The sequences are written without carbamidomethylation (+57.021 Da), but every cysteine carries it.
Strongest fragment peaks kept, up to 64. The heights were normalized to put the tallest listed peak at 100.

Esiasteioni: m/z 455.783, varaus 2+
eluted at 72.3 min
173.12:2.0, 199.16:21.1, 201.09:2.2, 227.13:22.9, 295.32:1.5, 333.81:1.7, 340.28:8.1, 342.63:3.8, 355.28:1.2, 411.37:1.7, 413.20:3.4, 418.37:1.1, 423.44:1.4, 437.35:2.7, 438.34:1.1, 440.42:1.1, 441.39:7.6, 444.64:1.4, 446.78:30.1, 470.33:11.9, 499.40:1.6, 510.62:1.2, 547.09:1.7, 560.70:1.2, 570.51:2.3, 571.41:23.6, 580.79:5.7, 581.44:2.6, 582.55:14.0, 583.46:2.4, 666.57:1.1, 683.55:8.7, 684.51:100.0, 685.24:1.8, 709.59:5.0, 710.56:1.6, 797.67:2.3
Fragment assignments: a2 at 199.16, b2 at 227.13, b3 at 340.28, y6++ at 342.63, y3 at 413.20, b4 at 441.39, precursor-H2O++ at 446.78, y4 at 470.33, y5 at 571.41, y6 at 684.51, y7 at 797.67
Best candidate: IILTGLDR[Label:13C(6)15N(4)], 0.99
Modifications: a heavy SILAC label on R8
Backbone bonds with an ion: 5 of 7
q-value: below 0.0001
Species: Staphylococcus aureus

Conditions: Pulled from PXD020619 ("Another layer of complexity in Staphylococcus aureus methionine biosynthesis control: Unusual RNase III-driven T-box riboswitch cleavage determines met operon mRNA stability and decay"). The material is from Staphylococcus aureus subsp. aureus str. Newman. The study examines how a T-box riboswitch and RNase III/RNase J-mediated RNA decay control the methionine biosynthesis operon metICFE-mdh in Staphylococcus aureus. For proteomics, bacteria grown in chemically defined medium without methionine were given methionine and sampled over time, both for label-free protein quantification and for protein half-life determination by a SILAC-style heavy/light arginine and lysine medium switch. Protein digestion was performed with trypsin. Fragmentation: CID. Low-resolution MS/MS; allow 0.5 m/z on fragment masses.